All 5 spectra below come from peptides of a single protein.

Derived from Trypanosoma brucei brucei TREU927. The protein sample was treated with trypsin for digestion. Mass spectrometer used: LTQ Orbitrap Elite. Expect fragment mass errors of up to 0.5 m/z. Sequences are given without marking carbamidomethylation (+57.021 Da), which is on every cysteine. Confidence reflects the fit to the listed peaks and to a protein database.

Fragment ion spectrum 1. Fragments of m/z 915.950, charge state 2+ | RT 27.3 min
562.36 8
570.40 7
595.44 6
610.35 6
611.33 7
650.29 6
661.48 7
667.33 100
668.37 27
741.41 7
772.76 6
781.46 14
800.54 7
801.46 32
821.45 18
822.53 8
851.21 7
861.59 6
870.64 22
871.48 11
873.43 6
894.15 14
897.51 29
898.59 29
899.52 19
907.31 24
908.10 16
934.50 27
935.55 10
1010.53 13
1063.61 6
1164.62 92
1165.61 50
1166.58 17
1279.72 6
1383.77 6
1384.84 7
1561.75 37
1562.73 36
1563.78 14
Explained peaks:
- y4+, 562.36
- y5+, 661.48
- y6+, 821.45
- y7+, 934.50
- y8+, 1063.61
- y9+, 1164.62
- y10+, 1279.72
- y13+, 1561.75
- y13++, 781.46
- b6+, 667.33
- b8+, 897.51
- b9+, 1010.53
- b12+, 1383.77
- b6-NH3+, 650.29
- precursor-H2O++, 907.31
- b6+ isotope, 668.37
- y6+ isotope, 822.53
- y7+ isotope, 935.55
- y9+ isotope, 1165.61
- y13+ isotope, 1562.73
Match: IRPNADTEICVNLCR
Reliability: high

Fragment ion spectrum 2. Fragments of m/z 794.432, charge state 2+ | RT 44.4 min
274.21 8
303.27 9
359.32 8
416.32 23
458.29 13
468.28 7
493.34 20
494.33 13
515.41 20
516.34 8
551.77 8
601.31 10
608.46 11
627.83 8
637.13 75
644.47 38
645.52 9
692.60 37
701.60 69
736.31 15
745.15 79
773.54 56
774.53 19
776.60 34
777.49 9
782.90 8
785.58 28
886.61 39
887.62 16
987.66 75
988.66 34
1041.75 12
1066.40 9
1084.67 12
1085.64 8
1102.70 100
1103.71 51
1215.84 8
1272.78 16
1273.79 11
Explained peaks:
- y2+, 303.27
- y3+, 416.32
- y4+, 515.41
- y5+, 644.47
- y6+, 773.54
- y7+, 886.61
- y8+, 987.66
- y9+, 1102.70
- y9++, 551.77
- y10+, 1215.84
- y10++, 608.46
- y11+, 1272.78
- y11++, 637.13
- y12++, 701.60
- y13++, 745.15
- b6+, 601.31
- y9-H2O+, 1084.67
- y12-H2O++, 692.60
- b5-H2O+, 468.28
- a5+, 458.29
- precursor-H2O++, 785.58
- y4+ isotope, 516.34
- y5+ isotope, 645.52
- y6+ isotope, 774.53
- y7+ isotope, 887.62
- y8+ isotope, 988.66
- y9+ isotope, 1103.71
- y11+ isotope, 1273.79
Match: VSEGIDTLEEVIKR
Reliability: high

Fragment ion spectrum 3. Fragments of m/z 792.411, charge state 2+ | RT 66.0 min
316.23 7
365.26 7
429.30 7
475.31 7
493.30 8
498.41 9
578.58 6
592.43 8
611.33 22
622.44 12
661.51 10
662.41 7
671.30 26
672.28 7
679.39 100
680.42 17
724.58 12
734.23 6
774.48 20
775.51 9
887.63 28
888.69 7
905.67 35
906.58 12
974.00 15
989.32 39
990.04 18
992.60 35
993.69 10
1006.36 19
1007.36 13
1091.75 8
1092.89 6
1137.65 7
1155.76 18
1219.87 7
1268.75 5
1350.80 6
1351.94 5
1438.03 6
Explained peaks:
- y3+, 365.26
- y4+, 493.30
- y5+, 622.44
- y6+, 679.39
- y9+, 992.60
- y10+, 1155.76
- y10++, 578.58
- y11+, 1268.75
- b3+, 316.23
- b4+, 429.30
- b5+, 592.43
- b10+, 1091.75
- b11+, 1219.87
- b12+, 1350.80
- y4-H2O+, 475.31
- y10-H2O+, 1137.65
- b6-H2O+ or y6-H2O+, 661.51
- y7-H2O+ or b7-H2O+, 774.48
- b8-H2O+ or y8-H2O+, 887.63
- y8+ or b8+, 905.67
- y6+ isotope, 680.42
- y9+ isotope, 993.69
- b10+ isotope, 1092.89
- b12+ isotope, 1351.94
Match: AMILYSILGEQMSK
Reliability: high

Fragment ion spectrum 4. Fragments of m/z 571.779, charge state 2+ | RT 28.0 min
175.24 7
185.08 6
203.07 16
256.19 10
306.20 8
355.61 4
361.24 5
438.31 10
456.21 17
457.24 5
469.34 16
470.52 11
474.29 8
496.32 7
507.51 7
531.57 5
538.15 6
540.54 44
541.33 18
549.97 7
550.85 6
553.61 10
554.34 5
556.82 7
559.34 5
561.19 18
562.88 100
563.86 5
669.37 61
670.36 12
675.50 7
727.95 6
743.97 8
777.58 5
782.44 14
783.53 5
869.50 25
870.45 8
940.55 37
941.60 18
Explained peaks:
- y2+, 306.20
- y3+, 469.34
- y4+, 540.54
- y5+, 669.37
- y6+, 782.44
- y7+, 869.50
- y8+, 940.55
- b2+, 203.07
- b4+, 361.24
- b5+, 474.29
- b2-H2O+, 185.08
- b3-H2O+, 256.19
- b5-H2O+, 456.21
- precursor-H2O++, 562.88
- b5-H2O+ isotope, 457.24
- y5+ isotope, 670.36
- y6+ isotope, 783.53
- y7+ isotope, 870.45
- y8+ isotope, 941.60
Match: TTASIEAYMR
Reliability: high

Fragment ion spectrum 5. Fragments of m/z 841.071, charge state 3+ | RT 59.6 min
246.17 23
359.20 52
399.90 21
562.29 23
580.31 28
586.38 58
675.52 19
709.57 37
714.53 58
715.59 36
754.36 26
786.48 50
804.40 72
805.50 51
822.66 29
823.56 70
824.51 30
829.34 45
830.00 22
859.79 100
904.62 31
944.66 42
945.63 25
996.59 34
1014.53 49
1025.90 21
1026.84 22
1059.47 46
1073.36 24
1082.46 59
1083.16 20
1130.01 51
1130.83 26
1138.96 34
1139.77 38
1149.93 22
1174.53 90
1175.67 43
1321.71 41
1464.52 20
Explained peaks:
- y2+, 246.17
- y3+, 359.20
- y5+, 586.38
- y6+, 714.53
- y8+, 944.66
- y9+, 1059.47
- y10+, 1174.53
- y11+, 1321.71
- y12++, 754.36
- y14++, 859.79
- y18++, 1083.16
- b7+, 804.40
- b9+, 1014.53
- b15++, 904.62
- b18++, 1082.46
- b19++, 1138.96
- b7-H2O+, 786.48
- b9-H2O+, 996.59
- y17++ or b17++, 1025.90
- y10+ isotope, 1175.67
Match: EKVDCTAPLWFDDTEQNLLAR
Reliability: high

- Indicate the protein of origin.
  Pentacotripeptide-repeat region of PRORP domain-containing protein (Tb08.4A8.560, Q57UW6).

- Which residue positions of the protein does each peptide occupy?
  EKVDCTAPLWFDDTEQNLLAR (38-58), VSEGIDTLEEVIKR (269-282), AMILYSILGEQMSK (294-307), TTASIEAYMR (347-356), IRPNADTEICVNLCR (567-581).

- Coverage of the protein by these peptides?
  Coverage = 74/679 residues = 11%.